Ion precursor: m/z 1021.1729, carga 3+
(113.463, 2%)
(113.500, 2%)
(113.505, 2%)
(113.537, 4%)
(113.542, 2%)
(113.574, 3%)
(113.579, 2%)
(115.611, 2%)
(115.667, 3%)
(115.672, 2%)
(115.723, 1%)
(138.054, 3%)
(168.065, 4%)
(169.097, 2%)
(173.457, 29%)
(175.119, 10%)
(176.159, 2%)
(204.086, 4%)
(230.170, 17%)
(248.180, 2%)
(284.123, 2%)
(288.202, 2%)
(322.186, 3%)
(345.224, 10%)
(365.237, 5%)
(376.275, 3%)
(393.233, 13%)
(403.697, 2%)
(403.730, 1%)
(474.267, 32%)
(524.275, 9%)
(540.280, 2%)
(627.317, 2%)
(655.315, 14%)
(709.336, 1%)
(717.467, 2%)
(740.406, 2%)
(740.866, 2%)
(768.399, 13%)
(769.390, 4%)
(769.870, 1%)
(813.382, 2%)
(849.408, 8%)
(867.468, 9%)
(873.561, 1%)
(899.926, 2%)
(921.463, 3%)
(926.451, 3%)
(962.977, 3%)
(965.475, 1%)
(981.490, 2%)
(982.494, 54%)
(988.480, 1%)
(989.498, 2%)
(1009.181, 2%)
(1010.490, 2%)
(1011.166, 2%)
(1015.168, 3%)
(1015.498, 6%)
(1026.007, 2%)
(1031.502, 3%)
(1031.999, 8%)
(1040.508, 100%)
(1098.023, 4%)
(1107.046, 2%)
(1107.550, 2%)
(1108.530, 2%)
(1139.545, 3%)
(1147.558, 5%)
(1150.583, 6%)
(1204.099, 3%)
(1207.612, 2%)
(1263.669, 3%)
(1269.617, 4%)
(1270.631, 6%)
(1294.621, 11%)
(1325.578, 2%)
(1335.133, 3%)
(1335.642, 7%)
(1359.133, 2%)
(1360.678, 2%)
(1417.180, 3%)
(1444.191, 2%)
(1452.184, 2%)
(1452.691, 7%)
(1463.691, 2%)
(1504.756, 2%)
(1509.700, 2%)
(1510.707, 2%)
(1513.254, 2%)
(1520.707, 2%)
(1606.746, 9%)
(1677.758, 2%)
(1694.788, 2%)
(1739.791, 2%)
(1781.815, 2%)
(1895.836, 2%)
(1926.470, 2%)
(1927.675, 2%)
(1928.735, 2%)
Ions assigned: 169.097 PA internal | 175.119 y1+ | 230.170 whole tag | 284.123 DPA internal | 288.202 y2+ | 345.224 y3+ | 365.237 a1+ | 393.233 b1+ | 474.267 y4+ | 524.275 b2+ | 627.317 a3+ | 655.315 b3+ | 740.406 a4+ | 740.866 y13++ | 768.399 b4+ | 849.408 y7+ | 867.468 b5+ | 899.926 y17++ | 982.494 b6+ | 988.480 y8-NH3+ | 1015.168 precursor-H2O+++ | 1015.498 precursor-NH3+++ | 1031.502 y20-H2O++ | 1031.999 y20-NH3++ | 1040.508 y20++ | 1098.023 y21++ | 1107.046 b19++ | 1107.550 b19++ M+1 | 1147.558 y22++ | 1150.583 b8+ | 1204.099 y23++ | 1263.669 b9+ | 1269.617 y24++ | 1294.621 b22++ | 1335.133 y25++ | 1335.642 y25++ M+1 | 1359.133 b23++ | 1444.191 b25++ | 1463.691 y13-NH3+ | 1520.707 y14-NH3+ | 1694.788 y16-NH3+ | 1781.815 y17-NH3+
Peptide matches:
* (+229.16)-YMMIVDPAISSSGPAGSYRPYDEGLR	99%
PTMs: a TMT 6/10/11-plex tag on the N-terminus; Error: +2.6 ppm; Explained intensity: 70%; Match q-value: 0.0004; Source protein: Lysosomal alpha-glucosidase (GAA, P10253); Organism: Homo sapiens; Measured neutral mass: 3060.497 Da

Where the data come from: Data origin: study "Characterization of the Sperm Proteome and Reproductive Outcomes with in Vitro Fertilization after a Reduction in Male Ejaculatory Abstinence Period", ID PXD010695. The analysed material came from Homo sapiens. Sample details: material: sperm from semen; clinical group: normal. Digestion enzyme: trypsin. The fragmentation method was HCD, and the measurements were made on Orbitrap Fusion.